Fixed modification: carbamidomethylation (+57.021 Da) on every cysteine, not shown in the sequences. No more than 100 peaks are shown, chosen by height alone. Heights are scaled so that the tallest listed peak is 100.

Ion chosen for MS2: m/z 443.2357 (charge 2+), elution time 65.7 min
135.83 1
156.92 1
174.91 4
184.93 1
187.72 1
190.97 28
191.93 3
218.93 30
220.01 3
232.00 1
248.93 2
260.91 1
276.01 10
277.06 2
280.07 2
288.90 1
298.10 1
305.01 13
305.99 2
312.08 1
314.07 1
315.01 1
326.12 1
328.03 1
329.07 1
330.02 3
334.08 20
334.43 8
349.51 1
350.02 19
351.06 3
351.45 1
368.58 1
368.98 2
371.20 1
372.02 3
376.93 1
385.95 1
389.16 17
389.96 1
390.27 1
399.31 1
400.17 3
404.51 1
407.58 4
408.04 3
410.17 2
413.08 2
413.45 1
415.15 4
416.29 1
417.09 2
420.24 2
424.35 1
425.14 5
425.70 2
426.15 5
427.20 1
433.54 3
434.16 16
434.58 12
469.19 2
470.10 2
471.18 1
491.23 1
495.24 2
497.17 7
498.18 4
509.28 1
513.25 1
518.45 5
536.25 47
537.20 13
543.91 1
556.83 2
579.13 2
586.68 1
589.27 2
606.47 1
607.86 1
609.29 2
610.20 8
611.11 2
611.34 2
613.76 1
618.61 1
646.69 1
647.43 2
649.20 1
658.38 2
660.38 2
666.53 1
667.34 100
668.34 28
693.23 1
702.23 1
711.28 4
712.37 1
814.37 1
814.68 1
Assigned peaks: 174.91 [y1]; 276.01 [y2]; 389.16 [y3]; 536.25 [y4]; 667.34 [y5]; 334.08 [y5^2]; 407.58 [y6^2]; 218.93 [b2]; 350.02 [b3]; 497.17 [b4]; 610.20 [b5]; 711.28 [b6]; 190.97 [a2]; 469.19 [a4]; 434.16 [prec-H2O^2]; 351.06 [b3 13C]; 537.20 [y4 13C]; 611.11 [b5 13C]; 668.34 [y5 13C]; 712.37 [b6 13C]
Interpretation: AFMFLTR (confidence 99%)
Mods: none
Formula: C42H64N10O9S
Calculated mass: 884.4578 Da
Mass error: -1.1 ppm
Share of listed intensity explained: 69%
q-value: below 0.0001
Measured neutral mass: 884.457 Da

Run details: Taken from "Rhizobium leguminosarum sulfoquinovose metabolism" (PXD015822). Sample source (organism): Rhizobium cf. leguminosarum. Conditions of this sample: material: whole cell lysate; treatment: sulfoquinovose. For digestion, trypsin was used. Which instrument and fragmentation? LTQ Orbitrap Elite and CID. The fragment scans are low resolution (about ±0.5 m/z).